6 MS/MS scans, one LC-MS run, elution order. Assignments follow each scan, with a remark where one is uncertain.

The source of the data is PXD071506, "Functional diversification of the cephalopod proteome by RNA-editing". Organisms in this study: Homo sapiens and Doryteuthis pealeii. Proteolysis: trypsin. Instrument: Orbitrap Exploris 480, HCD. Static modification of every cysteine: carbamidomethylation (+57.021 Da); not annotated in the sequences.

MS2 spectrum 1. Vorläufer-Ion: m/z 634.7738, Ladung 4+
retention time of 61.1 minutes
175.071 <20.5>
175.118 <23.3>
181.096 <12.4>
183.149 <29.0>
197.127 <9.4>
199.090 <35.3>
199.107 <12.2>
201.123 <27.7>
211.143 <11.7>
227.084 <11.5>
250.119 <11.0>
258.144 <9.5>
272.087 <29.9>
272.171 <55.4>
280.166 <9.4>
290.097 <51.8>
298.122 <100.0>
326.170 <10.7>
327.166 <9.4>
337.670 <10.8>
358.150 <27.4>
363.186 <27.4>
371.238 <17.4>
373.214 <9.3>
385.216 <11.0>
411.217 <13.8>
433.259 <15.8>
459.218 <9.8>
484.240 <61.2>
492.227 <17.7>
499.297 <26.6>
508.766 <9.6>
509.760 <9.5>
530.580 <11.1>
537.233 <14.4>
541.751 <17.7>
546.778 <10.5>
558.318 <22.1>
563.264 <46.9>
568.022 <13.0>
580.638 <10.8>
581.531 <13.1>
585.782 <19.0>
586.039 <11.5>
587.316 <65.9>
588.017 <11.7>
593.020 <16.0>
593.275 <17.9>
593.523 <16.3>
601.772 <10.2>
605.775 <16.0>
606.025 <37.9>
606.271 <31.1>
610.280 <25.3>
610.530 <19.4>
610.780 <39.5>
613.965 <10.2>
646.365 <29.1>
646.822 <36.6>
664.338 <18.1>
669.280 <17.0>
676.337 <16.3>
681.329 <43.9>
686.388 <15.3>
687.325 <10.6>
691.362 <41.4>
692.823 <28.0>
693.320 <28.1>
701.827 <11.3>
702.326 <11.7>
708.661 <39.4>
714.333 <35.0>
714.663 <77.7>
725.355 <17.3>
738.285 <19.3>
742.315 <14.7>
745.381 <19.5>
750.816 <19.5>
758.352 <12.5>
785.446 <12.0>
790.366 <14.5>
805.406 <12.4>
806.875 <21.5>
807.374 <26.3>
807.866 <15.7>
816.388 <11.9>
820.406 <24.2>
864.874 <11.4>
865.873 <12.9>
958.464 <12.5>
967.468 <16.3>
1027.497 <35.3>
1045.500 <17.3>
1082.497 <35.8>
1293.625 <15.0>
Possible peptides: {"S(ph)PMTSDHIKS(ph)PIDFEKAESEK": "good"}
PTMs: phosphorylation on S1 and phosphorylation on S10 | Chemical formula: C102H164N26O43P2S | Calculated monoisotopic mass: 2535.0642 Da | Neutral mass: 2535.066 Da | Order not shown by the fragments: P2-M3, T4-S10, P11-I12, S19-K21
Identified fragments:
b3-H3PO4 298.122
y18(3+) isotope 714.663
y8(2+) 484.240
y5 563.264
y12-H3PO4(2+) 681.329
y6 691.362
precursor-H3PO4(4+) 2nd isotope 610.780
y11(2+) 646.822
y9 1082.497
y18(3+) 714.333
y3 363.186
precursor-H3PO4(4+) 610.280
y7 820.406
y13-H3PO4(2+) 745.381
precursor-H3PO4(4+) isotope 610.530
b7-H3PO4 738.285
y20(4+) isotope 593.275
y9(2+) 541.751
y4 492.227
y8 967.468
y20(4+) 2nd isotope 593.523
y20(4+) 593.020
y20(3+) 790.366
y6-NH3(2+) 337.670
PID internal 326.170
y2-H2O 258.144

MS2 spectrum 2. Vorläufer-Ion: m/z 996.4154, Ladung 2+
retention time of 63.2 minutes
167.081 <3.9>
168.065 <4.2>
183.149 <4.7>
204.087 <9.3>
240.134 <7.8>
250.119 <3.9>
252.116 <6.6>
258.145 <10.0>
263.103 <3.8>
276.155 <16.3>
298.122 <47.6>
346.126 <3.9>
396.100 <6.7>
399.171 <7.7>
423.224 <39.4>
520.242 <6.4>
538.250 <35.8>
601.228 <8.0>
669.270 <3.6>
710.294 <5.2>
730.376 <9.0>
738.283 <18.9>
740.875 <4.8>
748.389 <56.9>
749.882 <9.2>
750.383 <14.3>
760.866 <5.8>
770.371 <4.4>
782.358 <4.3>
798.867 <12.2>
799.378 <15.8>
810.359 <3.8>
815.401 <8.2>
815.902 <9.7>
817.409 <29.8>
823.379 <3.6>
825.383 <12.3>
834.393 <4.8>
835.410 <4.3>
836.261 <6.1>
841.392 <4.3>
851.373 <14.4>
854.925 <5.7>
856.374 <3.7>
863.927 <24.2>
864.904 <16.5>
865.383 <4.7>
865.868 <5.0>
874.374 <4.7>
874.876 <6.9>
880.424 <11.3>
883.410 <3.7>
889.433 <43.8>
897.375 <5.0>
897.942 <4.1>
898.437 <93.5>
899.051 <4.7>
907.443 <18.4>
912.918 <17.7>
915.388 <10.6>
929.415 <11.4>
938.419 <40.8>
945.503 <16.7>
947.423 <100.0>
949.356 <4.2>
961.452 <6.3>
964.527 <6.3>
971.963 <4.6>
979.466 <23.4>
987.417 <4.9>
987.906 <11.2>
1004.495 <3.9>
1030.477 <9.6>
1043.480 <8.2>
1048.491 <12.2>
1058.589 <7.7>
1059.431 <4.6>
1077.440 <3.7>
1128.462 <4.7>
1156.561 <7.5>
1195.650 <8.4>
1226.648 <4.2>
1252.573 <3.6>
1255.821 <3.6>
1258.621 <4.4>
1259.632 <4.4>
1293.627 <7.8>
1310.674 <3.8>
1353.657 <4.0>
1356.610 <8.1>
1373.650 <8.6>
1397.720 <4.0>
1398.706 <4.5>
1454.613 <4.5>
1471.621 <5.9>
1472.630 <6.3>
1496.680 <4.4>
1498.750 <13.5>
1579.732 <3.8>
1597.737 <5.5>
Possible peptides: {"S(ph)PMTSDHIKS(ph)PIDFEK": "firm"}
PTMs: phosphorylation on S1 and phosphorylation on S10 | Chemical formula: C80H128N20O33P2S | Calculated monoisotopic mass: 1990.8149 Da | Neutral mass: 1990.816 Da | Order not shown by the fragments: P2-M3, T4-D6, P11-I12, E15-K16
Identified fragments:
precursor-H3PO4(2+) 947.423
y6 748.389
b3-H3PO4 298.122
y3 423.224
y4 538.250
y7-H3PO4 817.409
y15-H3PO4(2+) 863.927
b9-H3PO4 979.466
b7-H3PO4 738.283
y15(2+) 912.918
y8-H3PO4 945.503
y2 276.155
b8-H3PO4 851.373
y13-H3PO4(2+) isotope 750.383
y13-H3PO4 1498.750
y13(2+) 798.867
precursor-NH3(2+) 987.906
y7 915.388
y2-H2O 258.145
y14-H3PO4(2+) isotope 815.902
y13-H3PO4(2+) 749.882
y6-H2O 730.376
y10-H3PO4 1195.650
y14-H3PO4(2+) 815.401
y8 1043.480
b12-H3PO4 1356.610
b6-H3PO4 601.228
y10 1293.627
y9-H3PO4 1058.589
b4-H3PO4 399.171
y9 1156.561
b15-H3PO4(2+) isotope 874.876
b3 396.100
y4-H2O 520.242
b13-H3PO4 isotope 1472.630
b7 836.261
b13-H3PO4 1471.621
y7-H2O 897.375
precursor-H2O(2+) 987.417
b15-H3PO4(2+) 874.374
b9-H2O 1059.431
b8 949.356
y12-H3PO4 1397.720
b2-H3PO4 167.081
DF internal 263.103
y11-H3PO4 1310.674
b9 1077.440
PMTSDH internal 669.270

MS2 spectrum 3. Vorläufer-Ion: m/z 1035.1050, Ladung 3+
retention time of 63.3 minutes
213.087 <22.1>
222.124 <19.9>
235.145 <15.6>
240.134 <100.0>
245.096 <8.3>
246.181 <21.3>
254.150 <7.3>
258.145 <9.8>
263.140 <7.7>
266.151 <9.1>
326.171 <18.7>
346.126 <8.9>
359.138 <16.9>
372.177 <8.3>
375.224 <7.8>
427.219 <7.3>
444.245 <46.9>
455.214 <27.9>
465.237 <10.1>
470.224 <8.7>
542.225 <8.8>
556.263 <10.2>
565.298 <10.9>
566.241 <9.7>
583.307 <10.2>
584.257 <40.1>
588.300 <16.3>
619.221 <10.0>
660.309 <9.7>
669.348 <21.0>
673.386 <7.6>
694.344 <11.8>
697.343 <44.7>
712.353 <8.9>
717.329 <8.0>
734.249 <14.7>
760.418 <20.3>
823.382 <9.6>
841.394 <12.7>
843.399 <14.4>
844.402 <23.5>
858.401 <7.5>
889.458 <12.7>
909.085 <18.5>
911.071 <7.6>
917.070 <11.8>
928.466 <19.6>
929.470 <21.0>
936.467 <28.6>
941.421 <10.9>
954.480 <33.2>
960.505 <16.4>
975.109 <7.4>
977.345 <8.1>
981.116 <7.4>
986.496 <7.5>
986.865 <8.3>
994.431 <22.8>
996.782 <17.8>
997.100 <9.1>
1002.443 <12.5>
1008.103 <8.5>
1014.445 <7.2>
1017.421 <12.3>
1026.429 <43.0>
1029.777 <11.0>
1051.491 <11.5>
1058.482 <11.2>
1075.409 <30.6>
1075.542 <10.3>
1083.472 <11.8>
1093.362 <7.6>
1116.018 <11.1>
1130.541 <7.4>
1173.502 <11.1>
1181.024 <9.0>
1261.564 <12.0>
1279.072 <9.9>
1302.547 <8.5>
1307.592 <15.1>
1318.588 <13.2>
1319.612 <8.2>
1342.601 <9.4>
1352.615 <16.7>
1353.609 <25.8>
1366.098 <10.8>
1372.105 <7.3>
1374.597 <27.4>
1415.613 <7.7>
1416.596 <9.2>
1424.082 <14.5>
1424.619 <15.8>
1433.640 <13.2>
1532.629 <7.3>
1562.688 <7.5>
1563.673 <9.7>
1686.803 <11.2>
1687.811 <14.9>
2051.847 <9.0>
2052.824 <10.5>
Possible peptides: {"EKPDLEELPMNM(ox)EDNEDAESTKS(ph)EVK": "tentative", "EKPDLEELPM(ox)NMEDNEDAESTKS(ph)EVK": "tentative"}
The fragments leave the site open.
Neutral mass: 3102.293 Da
Identified fragments, assuming the first:
b2-H2O 240.134
y4-H3PO4 444.245
PDLEEL internal 697.343
y18-H3PO4(2+) 1026.429
PDLEE internal 584.257
b8 954.480
y18(2+) 1075.409
b8-H2O 936.467
PDLE internal 455.214
y24-H3PO4(2+) 1374.597
PD internal 213.087
y2 246.181
y7-H3PO4 760.418
PDL internal 326.171
y9-H3PO4 960.505
PMNM(ox)ED internal 734.249
y13-H3PO4 1433.640
y8-H3PO4 889.458
b7 841.394
precursor-H3PO4(3+) 1002.443
b6-H2O 694.344
y9 1058.482
y10 1173.502
b5-H2O 565.298
b5 583.307
PMNM(ox)E internal 619.221
b2 258.145
b7-H2O 823.382
y12 1416.596
y18-H3PO4 2051.847
b6 712.353
y4 542.225
b4 470.224
y11 1302.547
LEE internal 372.177
y13-H3PO4(2+) 717.329
y3 375.224
y6-H3PO4 673.386
y7 858.401
y14-H3PO4 1562.688

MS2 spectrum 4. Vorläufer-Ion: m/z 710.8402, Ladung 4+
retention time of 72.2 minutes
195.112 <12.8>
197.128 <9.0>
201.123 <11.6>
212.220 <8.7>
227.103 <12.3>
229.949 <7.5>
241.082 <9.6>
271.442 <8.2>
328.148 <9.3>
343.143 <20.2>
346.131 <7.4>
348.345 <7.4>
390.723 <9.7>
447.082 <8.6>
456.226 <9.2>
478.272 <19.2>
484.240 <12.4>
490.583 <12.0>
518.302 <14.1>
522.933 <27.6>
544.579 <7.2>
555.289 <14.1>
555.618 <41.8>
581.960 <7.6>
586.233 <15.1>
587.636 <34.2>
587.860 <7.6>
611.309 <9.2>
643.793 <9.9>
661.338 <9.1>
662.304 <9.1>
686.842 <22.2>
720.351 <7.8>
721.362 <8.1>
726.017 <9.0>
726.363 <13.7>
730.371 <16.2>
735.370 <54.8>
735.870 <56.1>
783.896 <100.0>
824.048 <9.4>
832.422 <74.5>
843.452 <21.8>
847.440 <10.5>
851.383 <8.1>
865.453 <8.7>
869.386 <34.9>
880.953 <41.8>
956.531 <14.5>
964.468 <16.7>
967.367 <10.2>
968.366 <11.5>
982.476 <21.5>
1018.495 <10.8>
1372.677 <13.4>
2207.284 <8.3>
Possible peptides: {"TLS(ph)PTEEELPPPPPELADSNQGGTKR": "tentative", "T(ph)LSPTEEELPPPPPELADSNQGGTKR": "speculative", "TLSPT(ph)EEELPPPPPELADSNQGGTKR": "speculative"}
The fragments leave the site open.
Neutral mass: 2839.332 Da
Identified fragments, assuming the first:
y15(2+) 783.896
y16(2+) 832.422
y14(2+) isotope 735.870
y14(2+) 735.370
y17(2+) 880.953
b8-H3PO4 869.386
y17(3+) 587.636
y15(3+) 522.933
y13(2+) 686.842
b9-H3PO4 982.476
PTEEE internal 586.233
y16(3+) 555.289
y5 518.302
y14-H2O(2+) 726.363
y13 1372.677
PP internal 195.112
PE internal 227.103
y14(3+) 490.583
b8 isotope 968.366
y8 847.440
b8 967.367
PTE internal 328.148
b6-H3PO4 611.309
b2-H2O 197.128

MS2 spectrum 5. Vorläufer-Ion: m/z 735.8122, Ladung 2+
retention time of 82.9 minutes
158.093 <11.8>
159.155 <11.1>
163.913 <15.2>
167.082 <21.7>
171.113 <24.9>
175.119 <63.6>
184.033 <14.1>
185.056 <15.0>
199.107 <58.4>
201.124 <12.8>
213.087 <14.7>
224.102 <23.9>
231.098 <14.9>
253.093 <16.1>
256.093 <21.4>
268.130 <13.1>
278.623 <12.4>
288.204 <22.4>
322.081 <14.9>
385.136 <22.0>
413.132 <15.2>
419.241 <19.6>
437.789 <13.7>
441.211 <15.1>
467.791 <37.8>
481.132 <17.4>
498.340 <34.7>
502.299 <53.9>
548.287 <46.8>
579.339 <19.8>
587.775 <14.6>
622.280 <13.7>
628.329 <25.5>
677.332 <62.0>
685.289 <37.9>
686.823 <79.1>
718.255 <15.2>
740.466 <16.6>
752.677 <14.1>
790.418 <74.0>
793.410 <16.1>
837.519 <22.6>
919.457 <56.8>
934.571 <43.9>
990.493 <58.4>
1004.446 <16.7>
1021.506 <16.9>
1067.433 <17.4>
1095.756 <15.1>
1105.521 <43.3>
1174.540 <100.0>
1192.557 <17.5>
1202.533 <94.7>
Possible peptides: {"TPS(ph)DAELEEMIR": "firm"}
PTMs: phosphorylation on S3 | Chemical formula: C57H96N15O26PS | Calculated monoisotopic mass: 1469.6109 Da | Neutral mass: 1469.610 Da | Order not shown by the fragments: none
Identified fragments:
y10-H3PO4 1174.540
precursor-H3PO4(2+) 686.823
y6 790.418
y1 175.119
y5 677.332
y8 990.493
b2 199.107
y7 919.457
y4 548.287
y9 1105.521
y11(2+) 685.289
a2 171.113
y2 288.204
y3 419.241
b4 481.132
y10-H3PO4(2+) 587.775
b3-H3PO4 268.130
y1-NH3 158.093

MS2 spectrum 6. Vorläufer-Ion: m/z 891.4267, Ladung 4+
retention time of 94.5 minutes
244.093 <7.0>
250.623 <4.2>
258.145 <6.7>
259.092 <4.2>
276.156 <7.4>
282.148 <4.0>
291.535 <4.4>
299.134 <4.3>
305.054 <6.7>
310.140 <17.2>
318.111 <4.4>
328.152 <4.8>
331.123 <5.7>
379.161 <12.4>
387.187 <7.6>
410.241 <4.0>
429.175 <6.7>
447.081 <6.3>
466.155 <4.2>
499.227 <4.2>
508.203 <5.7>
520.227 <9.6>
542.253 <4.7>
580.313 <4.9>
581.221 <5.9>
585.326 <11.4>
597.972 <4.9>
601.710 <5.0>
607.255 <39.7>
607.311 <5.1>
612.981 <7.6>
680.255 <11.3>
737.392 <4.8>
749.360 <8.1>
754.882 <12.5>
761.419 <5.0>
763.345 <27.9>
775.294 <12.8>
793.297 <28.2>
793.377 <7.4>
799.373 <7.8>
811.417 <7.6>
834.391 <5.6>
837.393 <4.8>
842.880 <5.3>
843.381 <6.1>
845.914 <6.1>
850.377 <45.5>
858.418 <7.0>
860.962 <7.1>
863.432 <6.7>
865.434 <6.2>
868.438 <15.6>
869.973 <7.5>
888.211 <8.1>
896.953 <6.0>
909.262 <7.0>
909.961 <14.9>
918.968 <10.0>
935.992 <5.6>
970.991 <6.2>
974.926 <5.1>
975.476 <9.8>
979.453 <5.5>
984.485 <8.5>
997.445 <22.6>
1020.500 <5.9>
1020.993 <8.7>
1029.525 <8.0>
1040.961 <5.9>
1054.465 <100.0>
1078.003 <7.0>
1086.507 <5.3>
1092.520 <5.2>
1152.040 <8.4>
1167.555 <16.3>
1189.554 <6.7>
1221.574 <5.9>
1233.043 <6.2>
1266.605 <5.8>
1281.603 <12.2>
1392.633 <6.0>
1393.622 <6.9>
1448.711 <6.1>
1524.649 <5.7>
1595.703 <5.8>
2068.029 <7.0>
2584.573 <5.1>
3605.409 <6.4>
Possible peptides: {"KLPAS(ph)TSKPAGFTAALNTMADQNLGFSGVSDEEK": "speculative", "KLPASTS(ph)KPAGFTAALNTMADQNLGFSGVSDEEK": "speculative", "KLPAST(ph)SKPAGFTAALNTMADQNLGFSGVSDEEK": "speculative", "KLPASTSKPAGFT(ph)AALNTMADQNLGFSGVSDEEK": "speculative"}
The fragments leave the site open.
Neutral mass: 3561.678 Da
Identified fragments, assuming the first:
y10 1054.465
y8 850.377
y5 607.255
y7 763.345
y9 997.445
y11 1167.555
b17(2+) 868.438
b18-H2O(2+) 909.961
b15(2+) 754.882
y12 1281.603
b18(2+) 918.968
b19-H2O(2+) 975.476
y4 520.227
b19(2+) 984.485
b23(3+) 799.373
y3-H2O 387.187
b18(3+) 612.981
b16(2+) 811.417
b18-H3PO4(2+) 869.973
y2 276.156
DQ internal 244.093
y2-H2O 258.145
ADQN internal 429.175
b23-H2O(2+) 1189.554
y13-NH3 1392.633
y15 1595.703
y9-H2O 979.453
MAD internal 318.111
y9(2+) 499.227
EE internal 259.092